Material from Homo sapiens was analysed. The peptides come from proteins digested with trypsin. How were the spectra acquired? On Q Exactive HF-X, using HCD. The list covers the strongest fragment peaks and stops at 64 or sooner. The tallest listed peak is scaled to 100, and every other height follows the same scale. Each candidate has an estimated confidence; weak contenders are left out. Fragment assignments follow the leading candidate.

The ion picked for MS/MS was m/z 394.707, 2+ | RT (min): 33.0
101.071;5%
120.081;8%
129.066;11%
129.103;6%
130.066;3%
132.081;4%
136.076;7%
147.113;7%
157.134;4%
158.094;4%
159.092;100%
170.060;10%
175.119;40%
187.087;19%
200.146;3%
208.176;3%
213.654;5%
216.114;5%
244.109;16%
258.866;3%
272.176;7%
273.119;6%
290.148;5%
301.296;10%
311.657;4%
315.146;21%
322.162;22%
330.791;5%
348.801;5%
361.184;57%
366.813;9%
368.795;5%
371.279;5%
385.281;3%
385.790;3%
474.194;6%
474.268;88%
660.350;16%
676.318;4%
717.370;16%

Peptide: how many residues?
7 residues.

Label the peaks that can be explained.
y1+ +R = 175.119 | y2+ +D = 290.148 | y3+ +A = 361.184 | y4+ +L = 474.268 | y5+ +W = 660.350 | y6+ +G = 717.370 | b2+ +AG = 129.066 | b3+ +W = 315.146 | y1-NH3+ = 158.094 | y2-NH3+ = 273.119 | y5-NH3++ = 322.162 | a2+ = 101.071 | int(GW-CO) = 216.114 | int(GW) = 244.109 | immonium W = 159.092

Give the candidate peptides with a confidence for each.
AGWLADR
Est. probability: 99%